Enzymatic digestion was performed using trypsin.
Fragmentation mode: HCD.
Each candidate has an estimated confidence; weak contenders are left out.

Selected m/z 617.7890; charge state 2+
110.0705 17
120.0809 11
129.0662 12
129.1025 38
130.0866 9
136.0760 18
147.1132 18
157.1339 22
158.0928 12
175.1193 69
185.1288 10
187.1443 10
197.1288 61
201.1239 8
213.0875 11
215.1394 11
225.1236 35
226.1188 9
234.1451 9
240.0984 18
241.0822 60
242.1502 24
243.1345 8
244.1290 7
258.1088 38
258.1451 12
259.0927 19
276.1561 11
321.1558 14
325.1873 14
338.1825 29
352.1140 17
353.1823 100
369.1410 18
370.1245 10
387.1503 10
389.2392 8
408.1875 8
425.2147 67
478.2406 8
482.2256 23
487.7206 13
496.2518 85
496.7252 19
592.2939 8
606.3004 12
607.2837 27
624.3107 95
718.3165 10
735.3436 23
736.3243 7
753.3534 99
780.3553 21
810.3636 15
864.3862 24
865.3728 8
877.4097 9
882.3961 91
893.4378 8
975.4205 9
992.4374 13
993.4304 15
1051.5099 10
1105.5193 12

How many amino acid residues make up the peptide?
Length: 10 residues.

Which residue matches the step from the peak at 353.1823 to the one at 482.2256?
Gap: 129.0433 | Match: glutamate (E) | Residue mass: 129.0426

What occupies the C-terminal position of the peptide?
Arginine (R).

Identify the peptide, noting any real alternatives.
[-17.0265]-QLQEEQASYR
Confidence: 99%
Next best: none found

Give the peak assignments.
imm(Y) at 136.08; y1-NH3 at 158.09; y1 at 175.12; a2 at 197.13; b2 at 225.12; int QE-H2O at 240.10; int EE-H2O at 241.08; int QE at 258.11; int EE at 259.09; y2-NH3 at 321.16; a3 at 325.19; y2 at 338.18; b3 at 353.18; int QEE-H2O at 369.14; int QEE at 387.15; y3-NH3 at 408.19; y3 at 425.21; y4-H2O at 478.24; b4 at 482.23; y4 at 496.25; y8-H2O^2+ at 496.73; y5-H2O at 606.30; y5-NH3 at 607.28; y5 at 624.31; y6-H2O at 735.34; y6-NH3 at 736.32; y6 at 753.35; b7 at 810.36; y7-H2O at 864.39; y7-NH3 at 865.37; y7 at 882.40; y8-H2O at 992.44; y8-NH3 at 993.43; y9-H2O at 1105.52
Further peaks fit a co-eluting peptide: ALGTLGMTTNEK (2+), giving y1 at 147.11; b2 at 185.13; b3 at 242.15; y2 at 276.16; y5 at 592.29; y7 at 780.36; y8 at 893.44; y10 at 1051.51